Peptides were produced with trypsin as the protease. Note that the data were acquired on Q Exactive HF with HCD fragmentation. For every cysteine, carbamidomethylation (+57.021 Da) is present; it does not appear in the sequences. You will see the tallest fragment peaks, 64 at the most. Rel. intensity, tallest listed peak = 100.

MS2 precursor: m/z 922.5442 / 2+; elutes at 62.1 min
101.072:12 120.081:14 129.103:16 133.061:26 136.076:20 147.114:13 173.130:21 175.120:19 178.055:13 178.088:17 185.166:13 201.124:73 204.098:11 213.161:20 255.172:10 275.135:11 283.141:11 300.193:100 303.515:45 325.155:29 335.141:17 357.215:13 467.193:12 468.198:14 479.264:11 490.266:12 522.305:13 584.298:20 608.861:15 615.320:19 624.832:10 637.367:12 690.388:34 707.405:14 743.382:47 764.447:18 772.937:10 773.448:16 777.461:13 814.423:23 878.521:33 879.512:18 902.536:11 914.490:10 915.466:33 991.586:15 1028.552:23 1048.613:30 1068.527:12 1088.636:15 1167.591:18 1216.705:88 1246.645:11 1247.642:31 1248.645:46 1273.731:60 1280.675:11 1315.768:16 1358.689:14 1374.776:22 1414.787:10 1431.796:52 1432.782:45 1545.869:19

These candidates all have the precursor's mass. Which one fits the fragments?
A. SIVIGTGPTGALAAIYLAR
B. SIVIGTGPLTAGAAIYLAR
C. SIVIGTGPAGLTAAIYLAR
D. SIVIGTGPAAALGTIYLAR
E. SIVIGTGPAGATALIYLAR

Result: C, SIVIGTGPAGLTAAIYLAR. How many b and y ions match? 12 for A, 12 for B, 15 for C, 12 for D and 13 for E.

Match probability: 99%
Peak annotations: 175.12 = y1; 522.31 = y4; 777.46 = y7; 878.52 = y8; 991.59 = y9; 1048.61 = y10; 1216.71 = y12; 608.86 = y12^2; 1273.73 = y13; 637.37 = y13^2; 1374.78 = y14; 1431.80 = y15; 772.94 = y16^2; 201.12 = b2; 300.19 = b3; 1414.79 = y15-NH3; 707.41 = b8-H2O; 173.13 = a2; 185.17 = internal-IV-CO; 213.16 = internal-IV; 283.14 = internal-GPAG; 357.22 = internal-LTAA; 136.08 = imm Y